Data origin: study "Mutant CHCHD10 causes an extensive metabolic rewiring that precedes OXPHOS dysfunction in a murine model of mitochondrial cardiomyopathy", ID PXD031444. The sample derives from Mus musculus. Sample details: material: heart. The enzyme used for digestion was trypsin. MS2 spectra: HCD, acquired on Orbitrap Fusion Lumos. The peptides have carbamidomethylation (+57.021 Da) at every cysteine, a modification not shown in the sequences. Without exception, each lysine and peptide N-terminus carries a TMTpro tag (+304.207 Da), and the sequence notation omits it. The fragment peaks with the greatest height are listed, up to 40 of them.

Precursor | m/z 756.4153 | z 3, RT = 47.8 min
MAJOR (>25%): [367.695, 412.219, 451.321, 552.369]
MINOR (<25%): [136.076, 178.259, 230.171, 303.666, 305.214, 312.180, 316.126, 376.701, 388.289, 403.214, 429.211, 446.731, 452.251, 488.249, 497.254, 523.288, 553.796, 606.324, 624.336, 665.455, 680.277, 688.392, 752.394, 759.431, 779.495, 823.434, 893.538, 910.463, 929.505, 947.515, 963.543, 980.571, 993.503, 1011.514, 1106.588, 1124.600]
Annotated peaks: 136.076 = imm(Y), 305.214 = whole tag, 316.126 = int(SNN), 429.211 = int(SNNI), 451.321 = y1, 452.251 = b1, 523.288 = b2, 552.369 = y2, 606.324 = b3-H2O, 624.336 = b3, 665.455 = y3, 688.392 = b4-CH4SO, 752.394 = b4, 759.431 = b5-CH4SO, 779.495 = y4, 823.434 = b5, 893.538 = y5, 910.463 = b6, 947.515 = b7-CH4SO, 963.543 = y6-NH3, 980.571 = y6, 993.503 = b7-H2O, 1011.514 = b7, 1106.588 = b8-H2O, 1124.600 = b8
Top hit: M(ox)ATQASTLYSNNITK
Confidence in the match: 0.99
Runners-up: none close
Mods: oxidation on M1 | Monoisotopic mass: 2266.2124 Da | Backbone bonds with an ion: 14 of 14 | Taxon: Mus musculus | Neutral mass: 2266.224 Da | Residues whose order the peaks leave open: none